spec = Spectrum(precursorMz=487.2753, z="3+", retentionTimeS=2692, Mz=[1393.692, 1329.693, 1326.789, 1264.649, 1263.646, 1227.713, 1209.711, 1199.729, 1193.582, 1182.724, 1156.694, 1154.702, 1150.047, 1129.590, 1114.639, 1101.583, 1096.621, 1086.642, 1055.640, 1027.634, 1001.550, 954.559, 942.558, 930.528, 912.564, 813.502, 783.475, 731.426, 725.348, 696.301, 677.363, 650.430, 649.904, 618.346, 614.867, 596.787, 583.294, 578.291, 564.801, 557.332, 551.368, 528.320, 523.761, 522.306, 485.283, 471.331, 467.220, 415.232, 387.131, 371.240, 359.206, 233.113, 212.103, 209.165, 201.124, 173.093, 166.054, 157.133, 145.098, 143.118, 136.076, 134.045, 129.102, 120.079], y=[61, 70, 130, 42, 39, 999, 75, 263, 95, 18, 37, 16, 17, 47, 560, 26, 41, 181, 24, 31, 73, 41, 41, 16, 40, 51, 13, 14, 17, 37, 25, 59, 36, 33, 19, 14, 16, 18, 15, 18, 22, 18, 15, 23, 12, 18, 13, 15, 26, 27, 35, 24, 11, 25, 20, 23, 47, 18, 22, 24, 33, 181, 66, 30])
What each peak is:
134.045  y1 +D
233.113  y2 +V
783.475  y7
173.093  b2 +AT
415.232  b5 +GGK
578.291  b6 +Y
677.363  b7 +V
930.528  b9 +PR
1001.550  b10 +A
1114.639  b11 +I
1227.713  b12 +L
1326.789  b13 +V
1156.694  y10-NH3
212.103  b3-H2O
1096.621  b11-H2O
1209.711  b12-H2O
145.098  a2
1086.642  a11
1199.729  a12
551.368  PRAIL internal
136.076  immonium Y
Sequence: ATGGKYVPRAILVD (prob. 99%)
Calculated monoisotopic mass: 1458.8195 Da | Mass error: -10.5 ppm | Source protein: Tubulin beta chain (TUBB, P07437) | Species: Homo sapiens | Order taken from the database: A1-T2, G3-K5, P8-R9

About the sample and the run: Sample source (organism): Homo sapiens. Conditions of this sample: strain: SU-DIPG35; material: cultured cells; health: diffuse intrinsic pontine glioma; medium: tumor stem medium; extract: HLA-A2 peptide pull-down (BB7.2); method: Q Exactive Plus, nanoLC-MS/MS DDA. Peptides analyzed as is, no protease digest.